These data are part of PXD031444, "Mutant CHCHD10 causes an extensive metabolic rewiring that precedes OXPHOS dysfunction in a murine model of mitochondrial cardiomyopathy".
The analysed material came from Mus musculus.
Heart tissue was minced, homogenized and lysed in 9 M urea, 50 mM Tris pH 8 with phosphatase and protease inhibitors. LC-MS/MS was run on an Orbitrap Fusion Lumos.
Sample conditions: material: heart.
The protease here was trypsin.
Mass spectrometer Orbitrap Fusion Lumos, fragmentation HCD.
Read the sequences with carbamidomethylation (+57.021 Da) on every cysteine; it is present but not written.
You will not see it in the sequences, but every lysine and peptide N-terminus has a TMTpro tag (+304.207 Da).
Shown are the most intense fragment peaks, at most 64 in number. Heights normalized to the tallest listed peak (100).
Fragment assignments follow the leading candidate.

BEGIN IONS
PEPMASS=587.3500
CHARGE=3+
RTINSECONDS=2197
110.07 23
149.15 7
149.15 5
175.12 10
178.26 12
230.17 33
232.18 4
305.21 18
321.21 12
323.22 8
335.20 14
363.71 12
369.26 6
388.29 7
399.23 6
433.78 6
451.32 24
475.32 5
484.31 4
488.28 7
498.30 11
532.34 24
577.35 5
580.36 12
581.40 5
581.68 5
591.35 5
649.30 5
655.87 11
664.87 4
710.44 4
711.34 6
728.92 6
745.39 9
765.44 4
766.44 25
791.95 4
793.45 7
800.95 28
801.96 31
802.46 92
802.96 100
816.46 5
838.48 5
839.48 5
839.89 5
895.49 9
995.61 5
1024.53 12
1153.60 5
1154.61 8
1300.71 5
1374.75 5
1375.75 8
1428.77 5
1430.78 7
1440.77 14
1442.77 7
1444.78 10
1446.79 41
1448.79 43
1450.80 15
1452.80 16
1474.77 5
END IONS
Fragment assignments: 451.32 y1; 765.44 y4; 369.26 b1^2; 433.78 b2^2; 995.61 b3; 498.30 b3^2; 581.68 p-17^3; 305.21 cleaved tag
Ranking: {"KEEEGQK": 0.90}
Chemical formula: C58[13C]21H133N13[15N]6O24; Monoisotopic mass: 1759.0297 Da; Cleavages seen: 4 of 6; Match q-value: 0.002; Measured neutral mass: 1759.028 Da